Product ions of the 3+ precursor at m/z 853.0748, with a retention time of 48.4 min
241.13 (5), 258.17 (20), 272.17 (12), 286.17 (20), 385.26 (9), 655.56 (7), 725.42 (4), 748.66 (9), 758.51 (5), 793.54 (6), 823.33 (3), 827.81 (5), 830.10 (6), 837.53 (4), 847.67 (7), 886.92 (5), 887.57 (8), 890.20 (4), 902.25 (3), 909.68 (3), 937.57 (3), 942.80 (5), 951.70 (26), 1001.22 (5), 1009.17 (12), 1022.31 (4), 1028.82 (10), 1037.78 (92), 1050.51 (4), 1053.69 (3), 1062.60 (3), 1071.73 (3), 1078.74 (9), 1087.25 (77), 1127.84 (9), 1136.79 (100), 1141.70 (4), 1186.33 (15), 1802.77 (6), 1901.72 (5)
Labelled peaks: 258.17 (a(2)), 272.17 (y(2)), 286.17 (b(2)), 385.26 (b(3)), 655.56 (y(12)^2+), 748.66 (y(14)^2+), 793.54 (y(7)), 830.10 (y(15)^2+), 886.92 (y(16)^2+), 951.70 (y(17)^2+ or b(17)^2+), 1009.17 (y(18)^2+), 1022.31 (b(19)^2+), 1028.82 (y(19)-18^2+ or y(19)-17^2+), 1037.78 (y(19)^2+), 1062.60 (b(9)), 1078.74 (y(9) or y(20)-17^2+), 1087.25 (y(20)^2+), 1127.84 (y(21)-18^2+ or y(21)-17^2+), 1136.79 (y(21)^2+), 1186.33 (y(22)^2+)
Possible peptides:
* WVVVGDENYGEGSSREHAALEPR (confidence 0.99)
Chemical formula: C110H165N33O38 | Calculated mass: 2556.1993 Da | Precursor mass error: +1.3 ppm | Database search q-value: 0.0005 | Organism: Pogona vitticeps

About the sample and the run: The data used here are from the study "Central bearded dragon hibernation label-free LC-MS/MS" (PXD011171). Sample source (organism): Pogona vitticeps. The proteins had been digested by trypsin. The peptides were measured on Orbitrap Fusion Lumos. The fragment scans are low resolution (about ±0.5 m/z).